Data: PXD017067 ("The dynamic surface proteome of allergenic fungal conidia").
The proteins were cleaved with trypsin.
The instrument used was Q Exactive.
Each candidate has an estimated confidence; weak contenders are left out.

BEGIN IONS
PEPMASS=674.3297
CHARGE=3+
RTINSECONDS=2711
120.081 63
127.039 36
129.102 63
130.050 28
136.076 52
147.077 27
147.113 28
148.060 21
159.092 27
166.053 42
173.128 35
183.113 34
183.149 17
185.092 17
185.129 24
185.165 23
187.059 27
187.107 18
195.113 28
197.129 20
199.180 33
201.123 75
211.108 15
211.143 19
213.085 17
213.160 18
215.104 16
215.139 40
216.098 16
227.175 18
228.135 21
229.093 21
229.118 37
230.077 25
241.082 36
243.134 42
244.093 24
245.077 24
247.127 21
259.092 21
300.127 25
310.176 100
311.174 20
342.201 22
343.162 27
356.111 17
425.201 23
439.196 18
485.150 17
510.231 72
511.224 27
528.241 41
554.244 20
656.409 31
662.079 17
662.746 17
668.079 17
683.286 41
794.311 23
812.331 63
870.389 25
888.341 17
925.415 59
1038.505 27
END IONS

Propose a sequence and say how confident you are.
EVNNALNDLLIEEEDYK (99%)

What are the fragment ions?
ion	m/z
y1-H2O	129.102
imm(Y)	136.076
y2-NH3++	147.077
y1	147.113
internal AL	185.129
internal LL-CO	199.180
a2	201.123
b2-H2O	211.108
internal IE-CO	215.139
internal LL	227.175
internal LN	228.135
internal NN	229.093
b2	229.118
internal ND	230.077
internal EE-H2O	241.082
internal IE	243.134
internal ED	245.077
internal EE	259.092
y2	310.176
internal DLL	342.201
b3	343.162
y3	425.201
b4-H2O	439.196
b5-H2O	510.231
b5	528.241
y4	554.244
y5	683.286
y6-H2O	794.311
y6	812.331
b8	870.389
y7	925.415
y8	1038.505

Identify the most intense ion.
m/z 310.176 is assigned as y2, that is, the last 2 residues (YK), charge 1+.

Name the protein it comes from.
Clathrin heavy chain (AA0117_g6083, A0A177DR56, Alternaria alternata), residues 1473 to 1489.